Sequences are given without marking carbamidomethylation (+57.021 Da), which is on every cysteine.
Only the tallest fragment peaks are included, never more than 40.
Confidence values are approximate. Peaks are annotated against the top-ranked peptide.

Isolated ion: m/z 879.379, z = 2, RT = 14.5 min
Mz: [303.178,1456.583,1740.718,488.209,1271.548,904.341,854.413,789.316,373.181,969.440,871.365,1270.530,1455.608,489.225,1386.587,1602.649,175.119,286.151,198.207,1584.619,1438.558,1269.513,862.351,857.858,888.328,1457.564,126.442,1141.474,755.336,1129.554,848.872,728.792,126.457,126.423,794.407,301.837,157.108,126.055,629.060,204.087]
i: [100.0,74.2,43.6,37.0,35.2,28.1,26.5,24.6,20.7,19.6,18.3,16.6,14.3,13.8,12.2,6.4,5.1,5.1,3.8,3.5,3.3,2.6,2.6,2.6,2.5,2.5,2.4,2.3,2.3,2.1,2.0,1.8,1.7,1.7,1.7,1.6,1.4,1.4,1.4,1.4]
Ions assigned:
| m/z | ion |
|---|---|
| 175.119 | y1 +R |
| 303.178 | y2 +Q |
| 755.336 | y6 |
| 854.413 | y7 +V |
| 969.440 | y8 +D |
| 1270.530 | y10 +WD |
| 373.181 | b3 +RTD |
| 488.209 | b4 +D |
| 789.316 | b6 +WD |
| 904.341 | b7 +D |
| 1269.513 | b10 +VHE |
| 157.108 | y1-H2O |
| 286.151 | y2-NH3 |
| 1584.619 | y13-NH3 |
| 1438.558 | b12-NH3 |
Leading candidate: RTDDWDDVHEADQR
ID confidence: 0.99
Competing matches: none
Modified residues: none; Formula: C71H104N24O29; Theoretical neutral mass: 1756.7401 Da; Bonds covered: 8 of 13; From protein: non-specific serine/threonine protein kinase (SMACR_02921, A0A8S8ZXD3); Location: 665-678; Observed mass: 1756.743 Da; Order not fixed by the main ion series: R1-D3, W5-D6, H9-E10, A11-D12

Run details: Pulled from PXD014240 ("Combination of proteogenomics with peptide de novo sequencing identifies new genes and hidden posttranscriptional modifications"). Species of origin: Sordaria macrospora. Recorded for this sample: strain: R19027 (wild type); genotype: wild type; genome: PRJNA391581; material: mycelium; time: 7 days; medium: BMM liquid medium; method: trypsin digestion, pH 8. Proteins were proteolysed with trypsin.